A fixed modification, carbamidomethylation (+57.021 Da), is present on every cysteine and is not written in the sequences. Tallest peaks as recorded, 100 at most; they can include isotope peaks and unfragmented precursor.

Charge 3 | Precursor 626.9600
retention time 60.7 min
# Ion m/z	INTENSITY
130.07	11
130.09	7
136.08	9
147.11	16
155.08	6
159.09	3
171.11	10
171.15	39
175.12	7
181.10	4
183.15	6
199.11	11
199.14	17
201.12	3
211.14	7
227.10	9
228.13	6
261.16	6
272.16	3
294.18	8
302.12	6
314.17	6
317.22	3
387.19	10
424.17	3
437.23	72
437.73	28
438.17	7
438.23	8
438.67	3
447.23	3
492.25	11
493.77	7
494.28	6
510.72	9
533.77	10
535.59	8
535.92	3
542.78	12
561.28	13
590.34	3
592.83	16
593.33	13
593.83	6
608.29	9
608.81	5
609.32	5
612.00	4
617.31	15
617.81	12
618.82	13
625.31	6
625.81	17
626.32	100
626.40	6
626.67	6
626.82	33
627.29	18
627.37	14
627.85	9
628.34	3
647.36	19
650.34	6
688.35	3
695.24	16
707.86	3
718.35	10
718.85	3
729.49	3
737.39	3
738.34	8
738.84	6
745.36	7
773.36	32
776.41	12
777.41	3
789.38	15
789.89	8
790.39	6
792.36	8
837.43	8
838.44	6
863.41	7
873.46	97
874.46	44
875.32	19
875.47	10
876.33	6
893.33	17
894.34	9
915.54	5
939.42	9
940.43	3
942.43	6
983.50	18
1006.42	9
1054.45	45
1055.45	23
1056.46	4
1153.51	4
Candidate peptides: {"GPM[Oxidation]YDDPTLPEGWTRK": "99%"}
Modified residues: oxidation on M3
Elemental formula: C83H123N21O27S
Theoretical neutral mass: 1877.8618 Da
Error: -1.9 ppm
Protein match: Methyl-CpG-binding protein 2 (MECP2, P51608)
Location: 92-107
Neutral mass: 1877.858 Da
What each peak is: 130.09: y1-NH3, 136.08: imm. Y, 147.11: y1, 155.08: b2, 159.09: imm. W, 302.12: b3, 437.23: y7++, 437.73: y7++ isotope, 438.23: y7++ 2nd isotope, 493.77: y8++, 494.28: y8++ isotope, 590.34: y4, 592.83: y10++, 593.33: y10++ isotope, 593.83: y10++ 2nd isotope, 647.36: y5, 650.34: y11++, 695.24: b6, 707.86: y12++, 776.41: y6, 777.41: y6 isotope, 789.38: y13++, 789.89: y13++ isotope, 790.39: y13++ 2nd isotope, 873.46: y7, 874.46: y7 isotope, 875.32: b8-H2O, 875.47: y7 2nd isotope, 876.33: b8-H2O isotope, 893.33: b8, 894.34: b8 isotope, 1006.42: b9

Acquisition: In terms of species, the sample is from Homo sapiens. Sample details: strain: U2OS; treatment: hydroxyurea; time: 24 h; extract: His10-SUMO-2 conjugate purification (denaturing). Peptides were produced with trypsin as the protease. Fragmentation: HCD.